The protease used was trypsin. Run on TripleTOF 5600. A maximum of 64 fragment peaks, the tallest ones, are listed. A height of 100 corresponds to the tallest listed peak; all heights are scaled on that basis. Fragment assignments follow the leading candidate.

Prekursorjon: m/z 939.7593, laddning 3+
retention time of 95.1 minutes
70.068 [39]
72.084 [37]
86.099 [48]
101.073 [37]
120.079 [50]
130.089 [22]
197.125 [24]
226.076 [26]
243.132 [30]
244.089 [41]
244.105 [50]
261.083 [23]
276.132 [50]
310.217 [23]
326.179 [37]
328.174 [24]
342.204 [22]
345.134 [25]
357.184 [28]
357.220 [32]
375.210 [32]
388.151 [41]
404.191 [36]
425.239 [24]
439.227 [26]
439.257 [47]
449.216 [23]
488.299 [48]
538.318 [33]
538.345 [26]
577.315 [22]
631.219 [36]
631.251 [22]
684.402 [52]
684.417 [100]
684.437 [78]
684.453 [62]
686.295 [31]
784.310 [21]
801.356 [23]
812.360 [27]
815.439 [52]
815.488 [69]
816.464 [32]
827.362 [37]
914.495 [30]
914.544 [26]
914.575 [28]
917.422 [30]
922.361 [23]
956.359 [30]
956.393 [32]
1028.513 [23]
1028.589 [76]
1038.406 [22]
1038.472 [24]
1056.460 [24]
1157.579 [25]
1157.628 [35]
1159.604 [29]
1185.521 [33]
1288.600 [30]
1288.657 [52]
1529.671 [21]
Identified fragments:
- y3, 375.210
- y4, 488.299
- y6, 684.437
- y7, 815.488
- y8, 914.544
- y9, 1028.589
- y10, 1157.628
- y11, 1288.657
- b2, 244.089
- b3, 345.134
- b6, 631.219
- b8, 827.362
- b9, 956.393
- b14, 1529.671
- y1-17, 130.089
- y3-18, 357.220
- b2-18, 226.076
- b10-17, 1038.406
- b11-17, 1185.521
- int PVL, 310.217
- int VLE, 342.204
- int FQQ, 404.191
- int PVEV, 425.239
- int PVLE, 439.257
- int PVLEV, 538.318
- L/I immonium, 86.099
- Q immonium, 101.073
- F immonium, 120.079
Ranked matches:
  NETGNDPVEVFQQAMENVMPVLEVK [very high]
PTMs: none
Backbone bonds with an ion: 13 of 24
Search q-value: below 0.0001
Species: Limosilactobacillus reuteri
Stretches of unproven order: N1-E2, G4-D6, P7-V8, V10-A14, P20-V21, E23-K25